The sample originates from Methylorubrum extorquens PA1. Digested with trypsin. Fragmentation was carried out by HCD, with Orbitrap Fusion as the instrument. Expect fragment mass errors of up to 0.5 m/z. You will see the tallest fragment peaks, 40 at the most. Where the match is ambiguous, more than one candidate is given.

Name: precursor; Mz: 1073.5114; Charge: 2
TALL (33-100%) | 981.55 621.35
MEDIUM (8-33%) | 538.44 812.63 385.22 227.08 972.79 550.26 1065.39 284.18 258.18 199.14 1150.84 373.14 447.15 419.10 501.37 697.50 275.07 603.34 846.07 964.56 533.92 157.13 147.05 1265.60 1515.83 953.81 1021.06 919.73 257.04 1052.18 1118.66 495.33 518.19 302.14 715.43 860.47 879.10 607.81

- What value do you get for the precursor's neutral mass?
  The calculation (m/z − 1.00728) × 2 returns 2145.008 Da.

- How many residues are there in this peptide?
  A total of 18 residues.

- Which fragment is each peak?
  981.55: y16^2 | 621.35: y5 | 385.22: y3-H2O | 550.26: y4 | 258.18: y2-NH3 | 275.07: y2 | 603.34: a6 or y5-H2O | 964.56: y8 | 157.13: a2 | 147.05: y1 | 1265.60: y10 | 1515.83: y12 | 257.04: y2-H2O

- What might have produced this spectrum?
  * ALPEGYSYDWTEIAFQQK, probability 99%

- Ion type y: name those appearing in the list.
  y1, y2, y4, y5, y8, y10, y12 and y16.